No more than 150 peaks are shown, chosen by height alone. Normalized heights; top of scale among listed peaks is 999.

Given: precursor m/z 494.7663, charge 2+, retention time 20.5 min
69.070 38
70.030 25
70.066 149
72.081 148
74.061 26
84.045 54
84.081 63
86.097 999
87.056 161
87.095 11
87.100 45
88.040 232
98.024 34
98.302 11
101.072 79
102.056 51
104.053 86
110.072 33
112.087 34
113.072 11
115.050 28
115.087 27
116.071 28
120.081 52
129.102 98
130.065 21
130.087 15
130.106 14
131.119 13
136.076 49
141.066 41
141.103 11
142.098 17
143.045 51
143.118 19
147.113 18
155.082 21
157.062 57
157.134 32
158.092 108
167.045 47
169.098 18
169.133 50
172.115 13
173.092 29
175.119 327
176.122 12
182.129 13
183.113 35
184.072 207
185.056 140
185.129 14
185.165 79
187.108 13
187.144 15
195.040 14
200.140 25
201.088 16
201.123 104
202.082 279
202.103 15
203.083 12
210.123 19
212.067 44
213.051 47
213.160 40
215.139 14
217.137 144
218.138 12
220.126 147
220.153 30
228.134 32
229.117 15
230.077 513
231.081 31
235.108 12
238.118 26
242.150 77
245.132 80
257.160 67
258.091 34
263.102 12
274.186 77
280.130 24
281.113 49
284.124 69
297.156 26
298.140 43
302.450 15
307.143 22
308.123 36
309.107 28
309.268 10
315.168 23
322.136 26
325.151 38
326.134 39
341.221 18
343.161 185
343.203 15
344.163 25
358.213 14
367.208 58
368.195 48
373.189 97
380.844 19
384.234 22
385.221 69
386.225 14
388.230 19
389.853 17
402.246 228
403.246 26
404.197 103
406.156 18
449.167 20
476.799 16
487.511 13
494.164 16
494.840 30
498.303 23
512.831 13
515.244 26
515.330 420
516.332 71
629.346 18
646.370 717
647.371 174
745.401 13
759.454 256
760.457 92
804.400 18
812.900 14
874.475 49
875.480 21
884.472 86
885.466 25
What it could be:
  NS[Formyl]LMNLLR, probability 70%
  NS[Formyl]LMLNLR, probability 15%
  [Formyl]-NSLMNLLR, probability 10%
Peak identities for the leading candidate: 86.097 [immonium L/I] | 87.056 [a1] | 87.100 [immonium L/I 13C] | 104.053 [immonium M] | 112.087 [immonium R-NH3] | 158.092 [y1-NH3] | 175.119 [y1] | 176.122 [y1 13C] | 200.140 [int. NL-CO] | 201.123 [int. S[Formyl]L-CO] | 202.082 [a2] | 212.067 [b2-H2O] | 213.051 [b2-NH3] | 217.137 [int. LM-CO] | 218.138 [int. LM-CO 13C] | 228.134 [int. NL] | 229.117 [int. S[Formyl]L] | 230.077 [b2] | 231.081 [b2 13C] | 245.132 [int. LM] | 315.168 [a3] | 325.151 [b3-H2O] | 326.134 [b3-NH3] | 341.221 [int. NLL] | 343.161 [b3] | 344.163 [b3 13C] | 498.303 [y4-NH3] | 515.330 [y4] | 516.332 [y4 13C] | 629.346 [y5-NH3] | 646.370 [y5] | 647.371 [y5 13C] | 759.454 [y6] | 760.457 [y6 13C] | 874.475 [y7] | 875.480 [y7 13C]

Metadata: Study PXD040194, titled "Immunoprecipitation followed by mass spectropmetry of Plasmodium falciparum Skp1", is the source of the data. Taxonomy: Plasmodium falciparum 3D7. The study characterises Cullin-RING E3 ubiquitin ligases of the malaria parasite Plasmodium falciparum. Protease: trypsin. Which instrument and fragmentation? Q Exactive HF and HCD.